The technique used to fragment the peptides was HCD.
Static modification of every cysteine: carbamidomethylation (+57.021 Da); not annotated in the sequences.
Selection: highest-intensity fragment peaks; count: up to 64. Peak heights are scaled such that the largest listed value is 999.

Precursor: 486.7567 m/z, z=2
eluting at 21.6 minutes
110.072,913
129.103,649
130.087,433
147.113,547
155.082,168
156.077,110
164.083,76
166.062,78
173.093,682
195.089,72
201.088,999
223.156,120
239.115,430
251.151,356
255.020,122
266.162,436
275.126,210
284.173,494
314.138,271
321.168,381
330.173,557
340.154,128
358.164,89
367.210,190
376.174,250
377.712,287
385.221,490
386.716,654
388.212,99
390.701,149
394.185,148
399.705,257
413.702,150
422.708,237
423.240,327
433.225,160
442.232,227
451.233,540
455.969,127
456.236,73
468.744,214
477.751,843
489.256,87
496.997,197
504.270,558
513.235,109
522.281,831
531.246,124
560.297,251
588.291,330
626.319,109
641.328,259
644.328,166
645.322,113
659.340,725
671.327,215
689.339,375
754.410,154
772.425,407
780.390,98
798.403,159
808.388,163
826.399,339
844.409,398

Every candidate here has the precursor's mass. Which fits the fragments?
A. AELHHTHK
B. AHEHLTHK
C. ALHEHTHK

AELHHTHK (A).

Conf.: 0.99
Ion assignments: 147.11 y1, 284.17 y2, 385.22 y3, 522.28 y4, 659.34 y5, 330.17 y5^2, 772.43 y6, 386.72 y6^2, 201.09 b2, 451.23 b4, 588.29 b5, 689.34 b6, 826.40 b7, 413.70 b7^2, 129.10 y1-H2O, 130.09 y1-NH3, 266.16 y2-H2O, 367.21 y3-H2O, 504.27 y4-H2O, 641.33 y5-H2O, 321.17 y5-H2O^2, 754.41 y6-H2O, 377.71 y6-H2O^2, 442.23 y7-H2O^2, 433.23 b4-H2O, 671.33 b6-H2O, 808.39 b7-H2O, 173.09 a2, 423.24 a4, 560.30 a5, 798.40 a7, 477.75 parent-H2O^2, 223.16 int LH-CO, 239.12 int HT, 251.15 int LH, 275.13 int HH, 358.16 int HHT-H2O, 376.17 int HHT, 388.21 int LHH, 489.26 int LHHT, 513.24 int HHTH, 110.07 Imm-H